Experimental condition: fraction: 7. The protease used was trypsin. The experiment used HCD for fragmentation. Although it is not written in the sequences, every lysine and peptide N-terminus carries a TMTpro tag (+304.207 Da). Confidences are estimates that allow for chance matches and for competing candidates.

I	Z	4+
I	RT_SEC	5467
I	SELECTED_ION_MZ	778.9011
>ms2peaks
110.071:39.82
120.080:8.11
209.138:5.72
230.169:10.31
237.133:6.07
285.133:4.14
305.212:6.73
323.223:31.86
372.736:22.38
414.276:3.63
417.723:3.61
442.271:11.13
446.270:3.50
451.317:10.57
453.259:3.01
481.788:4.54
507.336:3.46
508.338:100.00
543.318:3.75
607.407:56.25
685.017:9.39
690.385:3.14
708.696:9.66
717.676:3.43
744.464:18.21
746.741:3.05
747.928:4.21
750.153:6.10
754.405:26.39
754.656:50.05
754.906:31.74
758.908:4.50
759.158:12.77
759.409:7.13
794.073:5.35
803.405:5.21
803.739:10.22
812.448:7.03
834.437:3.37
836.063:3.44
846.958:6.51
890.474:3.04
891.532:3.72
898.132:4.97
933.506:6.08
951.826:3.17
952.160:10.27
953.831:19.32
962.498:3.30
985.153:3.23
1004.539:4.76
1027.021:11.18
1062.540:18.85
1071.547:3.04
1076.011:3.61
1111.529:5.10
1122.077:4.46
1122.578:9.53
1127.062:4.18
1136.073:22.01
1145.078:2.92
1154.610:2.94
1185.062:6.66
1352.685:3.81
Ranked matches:
1) DLRHTFSGVASVESSSGEAFHVGK 0.85
Elemental formula: C124[13C]14H216N34[15N]4O43
Theoretical neutral mass: 3111.6235 Da
Error: -15.5 ppm
Matched intensity: 38%
Cleavages seen: 6 of 23
Cleavage: one end was not made by the enzyme
Annotated peaks: y1 = 451.317; y2 = 508.338; y3 = 607.407; y4 = 744.464; y4(2+) = 372.736; y5 = 891.532; y5(2+) = 446.270; y6(2+) = 481.788; immonium H = 110.071; immonium F = 120.080; intact tag = 305.212